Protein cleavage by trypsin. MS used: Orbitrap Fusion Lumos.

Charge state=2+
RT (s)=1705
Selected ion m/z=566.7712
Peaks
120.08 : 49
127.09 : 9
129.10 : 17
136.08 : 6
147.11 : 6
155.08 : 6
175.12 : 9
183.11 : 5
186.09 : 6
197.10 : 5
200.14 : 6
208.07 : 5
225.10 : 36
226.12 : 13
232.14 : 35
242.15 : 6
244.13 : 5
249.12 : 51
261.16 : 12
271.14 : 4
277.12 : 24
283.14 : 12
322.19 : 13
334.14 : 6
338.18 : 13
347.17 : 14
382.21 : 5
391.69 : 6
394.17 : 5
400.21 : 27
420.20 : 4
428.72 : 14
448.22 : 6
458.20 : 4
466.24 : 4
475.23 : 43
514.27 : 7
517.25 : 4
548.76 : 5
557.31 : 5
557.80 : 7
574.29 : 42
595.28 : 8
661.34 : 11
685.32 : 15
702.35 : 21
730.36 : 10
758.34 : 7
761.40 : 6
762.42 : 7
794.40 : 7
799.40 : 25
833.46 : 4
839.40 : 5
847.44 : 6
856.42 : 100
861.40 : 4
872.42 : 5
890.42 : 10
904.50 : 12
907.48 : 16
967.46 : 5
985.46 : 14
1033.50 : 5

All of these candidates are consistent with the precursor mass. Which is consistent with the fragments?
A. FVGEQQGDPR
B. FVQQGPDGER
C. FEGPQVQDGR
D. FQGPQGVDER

FEGPQVQDGR, labeled C. Matched ions (b and y): 2 for A, 3 for B, 13 for C and 2 for D.

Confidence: firm, 99%
Peak labels: imm(F) (120.08); internal GP-CO (127.09); internal GP (155.08); y(1) (175.12); internal PQ (226.12); y(2) (232.14); a(2) (249.12); b(2) (277.12); internal GPQ (283.14); b(3) (334.14); y(3) (347.17); internal GPQV (382.21); y(7)-NH3²⁺ (391.69); y(7)²⁺ (400.21); y(8)-NH3²⁺ (420.20); y(8)²⁺ (428.72); y(4)-NH3 (458.20); y(4) (475.23); y(5) (574.29); y(6)-NH3 (685.32); y(6) (702.35); y(7) (799.40); y(8)-NH3 (839.40); y(8) (856.42); y(9)-H2O (967.46); y(9) (985.46)
Apparently also in the isolation window: VGESVFHTTR [z=2] - y(4) (514.27); y(5) (661.34); y(7) (847.44); y(9) (1033.50)